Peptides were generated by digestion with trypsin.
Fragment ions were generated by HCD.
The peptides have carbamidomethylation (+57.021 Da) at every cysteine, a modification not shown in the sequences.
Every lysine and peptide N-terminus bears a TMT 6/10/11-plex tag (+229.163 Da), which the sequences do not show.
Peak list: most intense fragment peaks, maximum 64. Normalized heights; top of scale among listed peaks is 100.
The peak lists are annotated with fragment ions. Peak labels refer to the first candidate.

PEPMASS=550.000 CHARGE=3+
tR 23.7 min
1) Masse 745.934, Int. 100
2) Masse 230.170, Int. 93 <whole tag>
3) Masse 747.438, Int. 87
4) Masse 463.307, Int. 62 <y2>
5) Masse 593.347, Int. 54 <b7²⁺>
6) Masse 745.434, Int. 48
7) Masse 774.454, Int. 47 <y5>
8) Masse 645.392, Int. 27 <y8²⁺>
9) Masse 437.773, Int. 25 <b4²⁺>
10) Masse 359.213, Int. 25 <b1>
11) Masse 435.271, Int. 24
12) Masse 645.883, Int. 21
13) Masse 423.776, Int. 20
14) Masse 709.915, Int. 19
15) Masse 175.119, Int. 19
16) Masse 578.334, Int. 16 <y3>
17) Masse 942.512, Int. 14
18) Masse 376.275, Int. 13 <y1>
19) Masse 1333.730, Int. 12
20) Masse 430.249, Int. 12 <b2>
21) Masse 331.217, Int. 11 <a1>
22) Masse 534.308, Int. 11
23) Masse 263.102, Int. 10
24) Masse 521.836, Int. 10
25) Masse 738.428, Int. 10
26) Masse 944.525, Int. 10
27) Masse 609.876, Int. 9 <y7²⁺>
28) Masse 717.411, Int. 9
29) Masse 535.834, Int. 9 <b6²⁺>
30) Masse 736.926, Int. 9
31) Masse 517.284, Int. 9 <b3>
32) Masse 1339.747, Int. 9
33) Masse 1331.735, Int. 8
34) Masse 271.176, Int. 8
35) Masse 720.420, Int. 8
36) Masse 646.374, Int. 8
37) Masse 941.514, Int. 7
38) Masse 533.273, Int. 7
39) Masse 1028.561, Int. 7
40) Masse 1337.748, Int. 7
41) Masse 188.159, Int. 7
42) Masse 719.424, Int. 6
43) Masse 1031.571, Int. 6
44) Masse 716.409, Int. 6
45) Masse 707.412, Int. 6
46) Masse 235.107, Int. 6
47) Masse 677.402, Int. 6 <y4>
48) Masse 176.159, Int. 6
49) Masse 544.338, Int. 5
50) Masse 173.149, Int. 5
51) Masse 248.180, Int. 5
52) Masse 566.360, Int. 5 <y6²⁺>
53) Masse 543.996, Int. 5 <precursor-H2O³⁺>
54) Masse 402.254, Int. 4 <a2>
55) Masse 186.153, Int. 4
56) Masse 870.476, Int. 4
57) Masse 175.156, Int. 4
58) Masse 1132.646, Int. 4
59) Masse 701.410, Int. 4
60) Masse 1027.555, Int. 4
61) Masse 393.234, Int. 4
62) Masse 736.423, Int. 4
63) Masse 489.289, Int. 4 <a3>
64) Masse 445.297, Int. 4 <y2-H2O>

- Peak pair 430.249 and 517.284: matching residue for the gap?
  The gap is 87.035, which matches serine (S), residue mass 87.032.

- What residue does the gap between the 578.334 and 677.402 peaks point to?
  The gap is 99.068, which matches valine (V), residue mass 99.068.

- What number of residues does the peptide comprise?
  Its length is 9 residues.

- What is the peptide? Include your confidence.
  EASKPVDSK
Probability: 0.99

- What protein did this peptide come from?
  Thrombospondin type-1 domain-containing protein 7A (Thsd7a, Q69ZU6, Mus musculus), residues 473 to 481.

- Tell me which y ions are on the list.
  y1, y2, y3, y4, y5, y6, y7 and y8.

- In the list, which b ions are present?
  b1, b2, b3, b4, b6 and b7.

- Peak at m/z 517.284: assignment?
  m/z 517.284 is assigned as b3, that is, the first 3 residues (EAS), charge 1+.